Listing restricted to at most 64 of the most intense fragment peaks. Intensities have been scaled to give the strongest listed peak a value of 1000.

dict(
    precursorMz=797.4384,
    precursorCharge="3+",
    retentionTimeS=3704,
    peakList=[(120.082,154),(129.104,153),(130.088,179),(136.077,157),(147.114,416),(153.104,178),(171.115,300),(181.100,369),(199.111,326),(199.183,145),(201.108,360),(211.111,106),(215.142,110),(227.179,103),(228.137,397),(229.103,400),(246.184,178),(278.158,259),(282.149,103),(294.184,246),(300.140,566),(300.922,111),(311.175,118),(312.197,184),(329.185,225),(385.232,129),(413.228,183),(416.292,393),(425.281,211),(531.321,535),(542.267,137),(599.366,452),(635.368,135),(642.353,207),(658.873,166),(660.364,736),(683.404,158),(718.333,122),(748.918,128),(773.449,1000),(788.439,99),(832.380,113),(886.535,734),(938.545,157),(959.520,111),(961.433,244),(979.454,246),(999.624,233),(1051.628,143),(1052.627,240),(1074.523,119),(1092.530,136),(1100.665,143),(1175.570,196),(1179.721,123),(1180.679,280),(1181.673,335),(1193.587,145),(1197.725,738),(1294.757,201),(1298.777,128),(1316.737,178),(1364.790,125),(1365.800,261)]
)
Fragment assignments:
y1 +K: 147.114
y2 +V: 246.184
y4 +GI: 416.292
y5 +N[Deamidated]: 531.321
y6 +E: 660.364
y7 +I: 773.449
y8 +L: 886.535
y9 +L: 999.624
y10 +T: 1100.665
y11 +P: 1197.725
y11++: 599.366
y12 +T: 1298.777
b2 +LN: 228.137
b3 +T: 329.185
b9: 979.454
b10 +I: 1092.530
b11 +T: 1193.587
y1-H2O: 129.104
y1-NH3: 130.088
y6-H2O: 642.353
y11-H2O: 1179.721
b2-NH3: 211.111
b3-H2O: 311.175
b9-H2O: 961.433
b10-H2O: 1074.523
b11-H2O: 1175.570
int GI: 171.115
int TP-H2O: 181.100
int TP: 199.111
int LL-CO: 199.183
int IT: 215.142
int LL: 227.179
int ITP-H2O: 294.184
int ITP: 312.197
int PTLL: 425.281
imm. F: 120.082
Proposed peptide: LNTFTDGTEITPTLLIEN[Deamidated]GIVK
Confidence in the match: 99%
Also possible: none in contention
Elemental formula: C107H176N24O37
Explained intensity: 65%
Protein match: Large ribosomal subunit protein uL15 (rplO, A0AB35G061)
Location: 80-101
Species: Leuconostoc gelidum

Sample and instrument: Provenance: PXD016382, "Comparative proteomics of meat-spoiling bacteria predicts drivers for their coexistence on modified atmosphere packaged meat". Sample conditions: material: bacterial cells; medium: meat simulation medium; time: exponential growth phase. Cleaved with trypsin. Fragmentation: HCD; instrument: Q Exactive HF-X.